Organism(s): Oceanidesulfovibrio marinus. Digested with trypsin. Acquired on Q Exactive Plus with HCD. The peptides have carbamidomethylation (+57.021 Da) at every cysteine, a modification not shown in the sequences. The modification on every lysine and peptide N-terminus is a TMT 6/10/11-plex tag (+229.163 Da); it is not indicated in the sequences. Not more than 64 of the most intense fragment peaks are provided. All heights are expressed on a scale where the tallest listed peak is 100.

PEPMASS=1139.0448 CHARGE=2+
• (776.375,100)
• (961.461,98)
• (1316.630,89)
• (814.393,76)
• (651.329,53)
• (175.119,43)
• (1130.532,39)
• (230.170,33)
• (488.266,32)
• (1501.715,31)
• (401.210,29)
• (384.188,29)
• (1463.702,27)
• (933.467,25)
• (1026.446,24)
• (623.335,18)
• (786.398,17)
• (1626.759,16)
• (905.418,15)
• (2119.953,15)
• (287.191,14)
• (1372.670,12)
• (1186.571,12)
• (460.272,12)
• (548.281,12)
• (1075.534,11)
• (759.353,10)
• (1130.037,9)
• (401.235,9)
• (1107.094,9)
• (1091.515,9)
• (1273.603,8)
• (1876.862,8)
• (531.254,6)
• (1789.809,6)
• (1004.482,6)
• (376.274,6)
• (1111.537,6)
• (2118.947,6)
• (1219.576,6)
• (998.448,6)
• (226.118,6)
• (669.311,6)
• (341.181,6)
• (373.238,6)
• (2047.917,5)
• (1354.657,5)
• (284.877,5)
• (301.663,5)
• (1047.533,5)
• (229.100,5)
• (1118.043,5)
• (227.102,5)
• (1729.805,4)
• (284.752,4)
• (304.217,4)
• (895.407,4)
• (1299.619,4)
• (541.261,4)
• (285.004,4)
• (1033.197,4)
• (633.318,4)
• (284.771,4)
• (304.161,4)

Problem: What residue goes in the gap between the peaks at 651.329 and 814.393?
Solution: The gap is 163.064, which matches tyrosine (Y), residue mass 163.063.

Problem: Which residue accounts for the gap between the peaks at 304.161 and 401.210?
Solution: The two peaks differ by 97.049; this matches proline (P), residue mass 97.053.

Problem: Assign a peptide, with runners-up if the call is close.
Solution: GNSYYFPQSVEPMFPER
Assignment confidence: almost certain

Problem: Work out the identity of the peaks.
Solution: 776.375 = y6, 961.461 = b6, 1316.630 = y11, 814.393 = b5, 651.329 = b4, 175.119 = y1, 1130.532 = precursor-NH3++, 230.170 = intact tag, 488.266 = b3, 1501.715 = b11, 401.210 = y3, 384.188 = y3-NH3, 1463.702 = y12, 933.467 = a6, 623.335 = a4, 786.398 = a5, 1626.759 = y13, 905.418 = y7, 287.191 = b1, 1372.670 = b10, 1186.571 = b8, 460.272 = a3, 548.281 = y4, 759.353 = y6-NH3, 1130.037 = precursor-H2O++, 401.235 = b2, 1091.515 = y9, 1273.603 = b9, 1876.862 = b14, 531.254 = y4-NH3, 1789.809 = y14, 1004.482 = y8, 1219.576 = y10, 226.118 = internal-PQ, 373.238 = a2, 1354.657 = b10-H2O, 229.100 = internal-PM, 227.102 = internal-EP, 1729.805 = b13, 895.407 = y14++, 541.261 = internal-PQSVE, 633.318 = b4-H2O, 304.161 = y2

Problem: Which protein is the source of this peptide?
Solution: Ribonuclease R (rnr, A0ABX6N9Z5), residues 317 to 333.